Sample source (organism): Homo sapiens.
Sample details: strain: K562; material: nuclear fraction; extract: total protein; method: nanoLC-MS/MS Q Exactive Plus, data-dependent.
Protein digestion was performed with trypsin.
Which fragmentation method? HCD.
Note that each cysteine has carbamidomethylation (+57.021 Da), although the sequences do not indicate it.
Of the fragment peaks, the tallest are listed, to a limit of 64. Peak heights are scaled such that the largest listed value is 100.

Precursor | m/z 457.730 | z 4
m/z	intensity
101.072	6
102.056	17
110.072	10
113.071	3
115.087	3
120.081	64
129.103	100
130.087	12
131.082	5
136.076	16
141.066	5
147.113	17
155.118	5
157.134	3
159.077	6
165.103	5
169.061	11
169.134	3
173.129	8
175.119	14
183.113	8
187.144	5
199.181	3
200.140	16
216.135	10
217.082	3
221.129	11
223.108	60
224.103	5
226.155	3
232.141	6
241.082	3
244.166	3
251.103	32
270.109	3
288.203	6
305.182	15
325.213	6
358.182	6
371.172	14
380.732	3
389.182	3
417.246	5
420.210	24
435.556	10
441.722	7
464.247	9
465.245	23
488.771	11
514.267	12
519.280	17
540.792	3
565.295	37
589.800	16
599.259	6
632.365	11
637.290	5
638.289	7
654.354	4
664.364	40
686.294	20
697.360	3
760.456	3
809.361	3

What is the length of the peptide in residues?
The peptide has 17 residues.

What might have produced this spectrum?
{"EGTFSKSDSEKIVN(deam)GTK": "99%"}

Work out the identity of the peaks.
147.113 (y1) | 305.182 (y3) | 420.210 (y4) | 519.280 (y5) | 632.365 (y6) | 760.456 (y7) | 380.732 (y7++) | 488.771 (y9++) | 589.800 (y11++) | 697.360 (y13++) | 465.245 (y13+++) | 514.267 (y14+++) | 129.103 (y1-H2O) | 130.087 (y1-NH3) | 169.061 (b2-H2O) | 270.109 (b3-H2O) | 102.056 (a1) | 159.077 (a2) | 120.081 (Imm-F)

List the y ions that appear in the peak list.
y1, y3, y4, y5, y6, y7, y9, y11, y13 and y14.

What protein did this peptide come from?
Telomere-associated protein RIF1 (RIF1, Q5UIP0), residues 1269 to 1285.

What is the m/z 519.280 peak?
The signal at m/z 519.280 corresponds to y5, namely the last 5 residues (VNGTK), charge 1+.

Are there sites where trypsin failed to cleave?
The chain stayed uncut after K6 and K11, which makes 2.